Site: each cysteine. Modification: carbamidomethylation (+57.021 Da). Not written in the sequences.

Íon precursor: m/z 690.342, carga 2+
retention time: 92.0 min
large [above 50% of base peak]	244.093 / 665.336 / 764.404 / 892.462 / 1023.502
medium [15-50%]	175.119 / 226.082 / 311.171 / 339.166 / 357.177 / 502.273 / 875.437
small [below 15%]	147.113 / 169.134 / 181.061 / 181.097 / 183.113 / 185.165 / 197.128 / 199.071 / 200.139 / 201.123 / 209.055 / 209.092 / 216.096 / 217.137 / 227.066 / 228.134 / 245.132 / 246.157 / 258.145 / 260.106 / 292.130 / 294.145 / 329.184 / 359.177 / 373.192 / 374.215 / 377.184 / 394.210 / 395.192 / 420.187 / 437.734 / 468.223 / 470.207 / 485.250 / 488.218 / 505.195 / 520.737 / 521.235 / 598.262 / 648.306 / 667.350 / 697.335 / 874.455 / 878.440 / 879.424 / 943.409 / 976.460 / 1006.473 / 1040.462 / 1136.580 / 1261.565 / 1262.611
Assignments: 175.119 = y1, 246.157 = y2, 374.215 = y3, 502.273 = y4, 665.336 = y5, 764.404 = y6, 892.462 = y7, 1023.502 = y8, 1136.580 = y9, 244.093 = b2, 357.177 = b3, 488.218 = b4, 1006.473 = b8, 485.250 = y4-NH3, 648.306 = y5-NH3, 875.437 = y7-NH3, 226.082 = b2-H2O, 227.066 = b2-NH3, 339.166 = b3-H2O, 470.207 = b4-H2O, 598.262 = b5-H2O, 697.335 = b6-H2O, 216.096 = a2, 329.184 = a3, 200.139 = internal NL-CO, 217.137 = internal LM-CO, 228.134 = internal NL, 245.132 = internal LM, 260.106 = internal MQ, 292.130 = internal YQ, 359.177 = internal NLM, 373.192 = internal LMQ, 420.187 = internal YQQ
Putative peptide: ENLMQVYQQAR (0.99)
Modified residues: none | Molecular formula: C58H94N18O19S | Intensity explained: 82% | Bonds covered: 9 of 10 | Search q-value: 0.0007 | Source protein: Outer membrane protein TolC (tolC, P02930) | Protein positions: 23-33 | Species: Escherichia coli | Observed mass: 1378.669 Da | Residues the ladder does not order: E1-N2

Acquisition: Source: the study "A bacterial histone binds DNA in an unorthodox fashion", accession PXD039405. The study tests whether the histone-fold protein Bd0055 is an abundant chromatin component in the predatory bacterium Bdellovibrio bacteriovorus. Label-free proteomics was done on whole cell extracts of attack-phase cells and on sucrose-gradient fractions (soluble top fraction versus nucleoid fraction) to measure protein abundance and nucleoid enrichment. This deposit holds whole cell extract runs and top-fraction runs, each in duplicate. Recorded for this sample: organism: Bdellovibrio bacteriovorus; material: cells; extract: whole cell extract; method: Q Exactive, HCD, 120 min gradient. Protease used: trypsin. Fragmentation | HCD.